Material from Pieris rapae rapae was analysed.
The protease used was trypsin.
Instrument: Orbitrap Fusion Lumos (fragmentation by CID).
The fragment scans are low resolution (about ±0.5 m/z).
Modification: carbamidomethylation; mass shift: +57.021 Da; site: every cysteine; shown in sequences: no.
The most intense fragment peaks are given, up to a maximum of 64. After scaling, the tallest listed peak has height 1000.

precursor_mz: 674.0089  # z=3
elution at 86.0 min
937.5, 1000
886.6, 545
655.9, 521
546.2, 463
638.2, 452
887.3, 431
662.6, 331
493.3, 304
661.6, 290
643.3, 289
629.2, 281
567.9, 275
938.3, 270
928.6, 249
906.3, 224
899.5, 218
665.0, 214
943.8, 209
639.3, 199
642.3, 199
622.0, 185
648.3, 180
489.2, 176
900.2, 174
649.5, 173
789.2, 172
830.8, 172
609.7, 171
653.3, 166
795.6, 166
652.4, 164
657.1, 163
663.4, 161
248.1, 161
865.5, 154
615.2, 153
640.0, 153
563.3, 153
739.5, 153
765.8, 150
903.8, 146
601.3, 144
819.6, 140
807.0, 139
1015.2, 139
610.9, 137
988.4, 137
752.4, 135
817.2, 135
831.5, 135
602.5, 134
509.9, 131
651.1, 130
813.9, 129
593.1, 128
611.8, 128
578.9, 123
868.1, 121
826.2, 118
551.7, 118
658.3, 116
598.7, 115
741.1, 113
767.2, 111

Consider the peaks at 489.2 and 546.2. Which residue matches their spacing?
For a gap of 57.0, the match is glycine (G), with residue mass 57.0.

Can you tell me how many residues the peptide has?
Peptide length = 18 residues.

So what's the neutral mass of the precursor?
Subtract 1.00728 from the m/z and multiply the result by 3: 2019.005 Da.

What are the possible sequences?
VNQWTSAVVESCLGQLTK - very high, 99%

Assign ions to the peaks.
y2 at 248.1, y4 at 489.2, b9^2+ at 493.3, y5 at 546.2, y10^2+ at 567.9, b11^2+ at 601.3, b5 at 629.2, y6-NH3 at 642.3, b16^2+ at 886.6, y16^2+ at 903.8, y8 at 906.3, b17-H2O^2+ at 928.6, b17^2+ at 937.5

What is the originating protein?
Dynein light chain (PIBRA_LOCUS4683, A0A9P0XAC2, Pieris brassicae), residues 42 to 59.

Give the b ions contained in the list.
b5, b9, b11, b16 and b17.

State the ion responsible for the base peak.
m/z 937.5 = b17^2+; the first 17 residues (VNQWTSAVVESCLGQLT), charge 2+.